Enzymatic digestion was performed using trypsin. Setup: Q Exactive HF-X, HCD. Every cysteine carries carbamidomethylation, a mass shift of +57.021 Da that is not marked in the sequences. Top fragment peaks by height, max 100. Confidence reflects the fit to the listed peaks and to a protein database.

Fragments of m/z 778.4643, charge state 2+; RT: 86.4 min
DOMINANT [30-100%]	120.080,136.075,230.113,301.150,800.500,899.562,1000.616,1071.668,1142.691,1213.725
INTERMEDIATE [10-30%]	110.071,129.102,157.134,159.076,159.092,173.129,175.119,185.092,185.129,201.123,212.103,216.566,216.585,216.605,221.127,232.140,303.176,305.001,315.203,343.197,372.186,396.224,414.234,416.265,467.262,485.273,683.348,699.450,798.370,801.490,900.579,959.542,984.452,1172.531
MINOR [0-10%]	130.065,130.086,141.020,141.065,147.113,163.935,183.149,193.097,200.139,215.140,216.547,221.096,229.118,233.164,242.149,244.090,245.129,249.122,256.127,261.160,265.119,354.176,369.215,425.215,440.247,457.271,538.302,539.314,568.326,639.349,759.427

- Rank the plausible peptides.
  - TGAIAAATLTGILVAGR (high)

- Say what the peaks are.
  175.119 is y1, 232.140 is y2, 303.176 is y3, 899.562 is y9, 1000.616 is y10, 1142.691 is y12, 1213.725 is y13, 159.076 is b2, 230.113 is b3, 343.197 is b4, 414.234 is b5, 485.273 is b6, 141.065 is b2-H2O, 212.103 is b3-H2O, 396.224 is b5-H2O, 467.262 is b6-H2O, 538.302 is b7-H2O, 639.349 is b8-H2O, 315.203 is a4, 157.134 is int. AI-CO, 185.129 is int. AI, 215.140 is int. TL, 242.149 is int. GAI

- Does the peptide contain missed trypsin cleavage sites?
  There are none.